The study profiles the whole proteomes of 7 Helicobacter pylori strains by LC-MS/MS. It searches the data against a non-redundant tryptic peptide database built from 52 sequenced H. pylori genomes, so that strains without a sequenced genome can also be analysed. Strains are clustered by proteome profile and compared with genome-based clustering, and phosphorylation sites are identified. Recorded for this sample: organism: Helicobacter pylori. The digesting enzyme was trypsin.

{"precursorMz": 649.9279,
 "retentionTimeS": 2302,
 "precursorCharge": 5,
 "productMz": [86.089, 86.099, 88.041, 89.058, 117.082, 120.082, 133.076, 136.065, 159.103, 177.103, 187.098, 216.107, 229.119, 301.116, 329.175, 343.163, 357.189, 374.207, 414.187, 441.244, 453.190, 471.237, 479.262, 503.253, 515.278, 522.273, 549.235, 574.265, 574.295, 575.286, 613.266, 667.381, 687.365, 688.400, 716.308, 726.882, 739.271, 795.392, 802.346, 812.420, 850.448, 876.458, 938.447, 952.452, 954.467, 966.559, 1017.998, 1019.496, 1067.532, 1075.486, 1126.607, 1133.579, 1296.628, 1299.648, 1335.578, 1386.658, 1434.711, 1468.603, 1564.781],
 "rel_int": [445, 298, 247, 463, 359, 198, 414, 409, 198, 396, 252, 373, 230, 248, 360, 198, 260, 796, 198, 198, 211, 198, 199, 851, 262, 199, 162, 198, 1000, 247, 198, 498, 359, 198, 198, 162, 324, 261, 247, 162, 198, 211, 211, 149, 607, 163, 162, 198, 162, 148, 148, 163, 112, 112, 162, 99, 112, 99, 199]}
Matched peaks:
86.099,imm L/I
343.163,int(NDI)
357.189,y4-17
374.207,y4
503.253,y5
515.278,b5
574.295,y6
667.381,b7-18
850.448,y8
952.452,y17-17^2
1017.998,y18^2
Candidate: SVNTLLGLANDINQNLDDRSEIYIAEAGAR
Reliability: very weak
Next best: SVNTLLGIANDINQNLDDRSEIYIAEAGAR (very weak)